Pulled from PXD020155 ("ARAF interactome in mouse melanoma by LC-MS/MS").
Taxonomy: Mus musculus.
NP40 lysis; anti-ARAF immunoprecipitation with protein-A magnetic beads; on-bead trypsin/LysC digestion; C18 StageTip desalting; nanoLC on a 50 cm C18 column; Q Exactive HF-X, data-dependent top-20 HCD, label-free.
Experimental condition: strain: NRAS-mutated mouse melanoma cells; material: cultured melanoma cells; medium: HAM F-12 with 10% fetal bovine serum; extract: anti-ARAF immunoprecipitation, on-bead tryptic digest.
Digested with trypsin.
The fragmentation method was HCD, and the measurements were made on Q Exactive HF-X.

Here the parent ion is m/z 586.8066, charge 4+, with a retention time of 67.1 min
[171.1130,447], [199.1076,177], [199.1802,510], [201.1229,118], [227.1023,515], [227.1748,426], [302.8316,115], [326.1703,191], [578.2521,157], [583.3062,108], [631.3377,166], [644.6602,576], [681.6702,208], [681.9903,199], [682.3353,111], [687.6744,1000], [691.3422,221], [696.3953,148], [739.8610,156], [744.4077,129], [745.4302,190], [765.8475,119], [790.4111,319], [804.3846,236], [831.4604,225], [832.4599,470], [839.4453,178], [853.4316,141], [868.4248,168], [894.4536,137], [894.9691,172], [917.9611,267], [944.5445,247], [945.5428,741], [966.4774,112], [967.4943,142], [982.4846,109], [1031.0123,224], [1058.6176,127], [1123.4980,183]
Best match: VAIPEVKEIIEGC(gsh)IRQNK, doubtful, 35%
Labelled peaks: {"171.1130": "b2+", "326.1703": "int PEV", "583.3062": "int PEVKE", "687.6744": "y15+++", "696.3953": "int PEVKEI", "739.8610": "y10++", "804.3846": "y11++", "868.4248": "y12++", "917.9611": "y13++", "982.4846": "y14++", "1031.0123": "y15++", "1123.4980": "y7+"}